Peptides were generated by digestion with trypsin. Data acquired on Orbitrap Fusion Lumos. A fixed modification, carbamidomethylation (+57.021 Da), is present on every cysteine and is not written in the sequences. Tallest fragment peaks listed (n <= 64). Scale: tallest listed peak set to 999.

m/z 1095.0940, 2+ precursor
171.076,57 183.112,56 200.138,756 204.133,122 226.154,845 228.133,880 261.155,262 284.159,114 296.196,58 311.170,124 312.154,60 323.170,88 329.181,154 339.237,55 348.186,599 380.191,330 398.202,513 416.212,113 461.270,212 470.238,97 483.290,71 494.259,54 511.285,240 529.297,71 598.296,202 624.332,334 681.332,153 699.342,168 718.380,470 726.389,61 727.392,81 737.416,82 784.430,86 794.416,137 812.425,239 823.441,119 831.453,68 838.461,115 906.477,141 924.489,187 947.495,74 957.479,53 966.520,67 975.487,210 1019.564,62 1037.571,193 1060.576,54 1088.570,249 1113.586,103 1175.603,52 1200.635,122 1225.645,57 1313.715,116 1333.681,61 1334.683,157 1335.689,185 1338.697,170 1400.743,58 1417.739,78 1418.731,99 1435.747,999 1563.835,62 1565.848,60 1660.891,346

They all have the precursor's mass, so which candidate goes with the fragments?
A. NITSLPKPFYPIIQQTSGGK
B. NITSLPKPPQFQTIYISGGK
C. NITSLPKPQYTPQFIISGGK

Answer: B
Match counts for b and y ions: 12 for A, 19 for B and 13 for C.

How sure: 0.99
Ion assignments:
1435.747 → y13
228.133 → b2
226.154 → int PK
200.138 → a2
348.186 → y4
398.202 → b4-H2O
718.380 → y13++
1660.891 → y15
624.332 → y6
261.155 → y3
511.285 → b5-H2O
461.270 → y5
598.296 → int PPQFQ
1338.697 → y12
699.342 → int PPQFQT
329.181 → b3
311.170 → b3-H2O
204.133 → y2
838.461 → y8
416.212 → b4
1113.586 → y10
1418.731 → y13-NH3
470.238 → int PPQF
323.170 → int PPQ
737.416 → y7
1417.739 → y13-H2O
529.297 → b5
966.520 → y9
1563.835 → y14
1565.848 → b14
312.154 → b3-NH3
339.237 → int LPK